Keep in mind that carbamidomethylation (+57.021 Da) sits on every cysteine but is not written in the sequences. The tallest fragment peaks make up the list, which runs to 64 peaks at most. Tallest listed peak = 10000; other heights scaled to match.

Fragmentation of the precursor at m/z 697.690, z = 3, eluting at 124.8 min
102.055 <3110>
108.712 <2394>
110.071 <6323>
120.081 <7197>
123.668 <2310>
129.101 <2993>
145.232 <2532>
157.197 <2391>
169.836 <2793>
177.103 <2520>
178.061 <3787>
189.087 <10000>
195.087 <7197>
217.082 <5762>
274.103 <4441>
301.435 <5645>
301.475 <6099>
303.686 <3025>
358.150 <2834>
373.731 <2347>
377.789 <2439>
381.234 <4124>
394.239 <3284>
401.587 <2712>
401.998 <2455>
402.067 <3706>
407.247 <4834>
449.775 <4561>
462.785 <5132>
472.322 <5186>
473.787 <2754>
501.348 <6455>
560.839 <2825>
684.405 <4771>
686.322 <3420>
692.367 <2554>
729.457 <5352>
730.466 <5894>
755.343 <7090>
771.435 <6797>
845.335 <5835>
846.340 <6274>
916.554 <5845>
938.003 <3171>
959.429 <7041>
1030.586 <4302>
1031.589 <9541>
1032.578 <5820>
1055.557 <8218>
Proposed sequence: SEGFTSVSQIFHSPDLAIR
ID confidence: 0.90
Close rivals: none found
PTMs: none | Matched intensity: 30%
Matched peaks: 102.055 is imm(E), 110.071 is imm(H), 120.081 is imm(F), 189.087 is a2, 217.082 is b2, 274.103 is b3, 472.322 is y4, 684.405 is y6, 692.367 is y12++, 771.435 is y7, 938.003 is y17++, 1055.557 is y9
Probable co-eluting peptide: GHYTEGAELVDSVLDVVRK [z=3] - 195.087 is b2, 358.150 is b3, 501.348 is y4, 729.457 is y6, 845.335 is b8, 1030.586 is y9

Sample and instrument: Species: Sus scrofa domesticus. enzyme=trypsin. Setup: Q Exactive HF, HCD.